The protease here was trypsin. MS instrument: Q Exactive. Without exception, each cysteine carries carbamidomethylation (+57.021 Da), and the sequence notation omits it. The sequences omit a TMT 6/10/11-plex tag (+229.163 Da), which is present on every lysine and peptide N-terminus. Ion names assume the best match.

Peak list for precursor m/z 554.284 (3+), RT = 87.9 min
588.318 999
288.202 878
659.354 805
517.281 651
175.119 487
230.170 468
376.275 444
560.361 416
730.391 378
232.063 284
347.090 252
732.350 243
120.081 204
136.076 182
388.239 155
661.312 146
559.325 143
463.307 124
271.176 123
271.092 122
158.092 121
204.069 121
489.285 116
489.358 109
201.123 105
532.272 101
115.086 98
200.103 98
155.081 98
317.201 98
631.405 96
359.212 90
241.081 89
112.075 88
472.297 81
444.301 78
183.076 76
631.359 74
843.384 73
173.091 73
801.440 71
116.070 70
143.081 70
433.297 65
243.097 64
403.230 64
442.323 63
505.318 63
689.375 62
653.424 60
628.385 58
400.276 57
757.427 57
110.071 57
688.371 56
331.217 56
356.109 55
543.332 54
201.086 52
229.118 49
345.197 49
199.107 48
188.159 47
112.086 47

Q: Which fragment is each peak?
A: y1 +R (175.119), y2 +L (288.202), y3 +D (403.230), y4 +E (532.272), y5 +E (661.312), y6 +A (732.350), b1 +S (317.201), b2 +A (388.239), b3 +E (517.281), b4 +A (588.318), b5 +A (659.354), b6 +A (730.391), y1-NH3 (158.092), y2-NH3 (271.176), y7-NH3 (843.384), a3 (489.285), a5 (631.359), int. AA-CO (115.086), int. AA (143.081), int. AE-CO (173.091), int. AE-H2O (183.076), int. AQ (200.103), int. AE (201.086), int. DL-CO (201.123), int. DL (229.118), immonium R-NH3 (112.086), whole tag (230.170)

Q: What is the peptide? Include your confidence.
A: {"SAEAAAAQAEEDLR": 0.99}

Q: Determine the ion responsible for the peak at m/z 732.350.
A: You are looking at y6 at m/z 732.350, which corresponds to the last 6 residues (AEEDLR), charge 1+.

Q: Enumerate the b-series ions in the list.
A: b1, b2, b3, b4, b5 and b6.